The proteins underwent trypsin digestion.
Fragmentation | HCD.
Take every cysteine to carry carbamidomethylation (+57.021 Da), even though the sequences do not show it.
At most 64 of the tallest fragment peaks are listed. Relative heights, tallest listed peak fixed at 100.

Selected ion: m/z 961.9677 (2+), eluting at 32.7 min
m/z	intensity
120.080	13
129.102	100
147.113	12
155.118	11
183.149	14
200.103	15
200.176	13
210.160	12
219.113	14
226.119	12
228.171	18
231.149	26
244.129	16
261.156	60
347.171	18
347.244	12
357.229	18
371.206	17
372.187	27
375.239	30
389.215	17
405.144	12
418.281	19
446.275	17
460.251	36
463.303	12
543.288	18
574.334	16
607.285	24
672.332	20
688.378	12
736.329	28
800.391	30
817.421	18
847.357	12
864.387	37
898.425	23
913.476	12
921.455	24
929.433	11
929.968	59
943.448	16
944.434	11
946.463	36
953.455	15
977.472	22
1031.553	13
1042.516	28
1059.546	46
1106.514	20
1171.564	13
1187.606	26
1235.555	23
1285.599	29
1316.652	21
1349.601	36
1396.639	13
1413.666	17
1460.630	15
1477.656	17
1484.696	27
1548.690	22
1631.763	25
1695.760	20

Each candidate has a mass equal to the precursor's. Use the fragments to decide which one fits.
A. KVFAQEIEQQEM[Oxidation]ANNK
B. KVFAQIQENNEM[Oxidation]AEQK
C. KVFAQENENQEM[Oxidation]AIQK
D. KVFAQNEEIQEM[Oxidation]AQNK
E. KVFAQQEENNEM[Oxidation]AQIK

D
b and y ion matches: 10 for A, 9 for B, 13 for C, 24 for D and 9 for E.

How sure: 0.99
Annotated peaks: 147.113 [y1], 261.156 [y2], 389.215 [y3], 460.251 [y4], 607.285 [y5], 736.329 [y6], 864.387 [y7], 977.472 [y8], 1106.514 [y9], 1235.555 [y10], 1349.601 [y11], 1477.656 [y12], 1548.690 [y13], 1695.760 [y14], 228.171 [b2], 375.239 [b3], 446.275 [b4], 574.334 [b5], 688.378 [b6], 817.421 [b7], 946.463 [b8], 1059.546 [b9], 1187.606 [b10], 1316.652 [b11], 129.102 [y1-H2O], 244.129 [y2-NH3], 371.206 [y3-H2O], 372.187 [y3-NH3], 543.288 [y5-CH4SO], 672.332 [y6-CH4SO], 847.357 [y7-NH3], 913.476 [y8-CH4SO], 1171.564 [y10-CH4SO], 1285.599 [y11-CH4SO], 1413.666 [y12-CH4SO], 1460.630 [y12-NH3], 1484.696 [y13-CH4SO], 1631.763 [y14-CH4SO], 210.160 [b2-H2O], 357.229 [b3-H2O], 800.391 [b7-NH3], 929.433 [b8-NH3], 1042.516 [b9-NH3], 200.176 [a2], 347.244 [a3], 418.281 [a4], 1031.553 [a9], 929.968 [parent-CH4SO^2], 953.455 [parent-NH3^2], 200.103 [internal AQ], 219.113 [internal FA], 347.171 [internal FAQ], 405.144 [internal QEM[Oxidation]], 120.080 [imm F]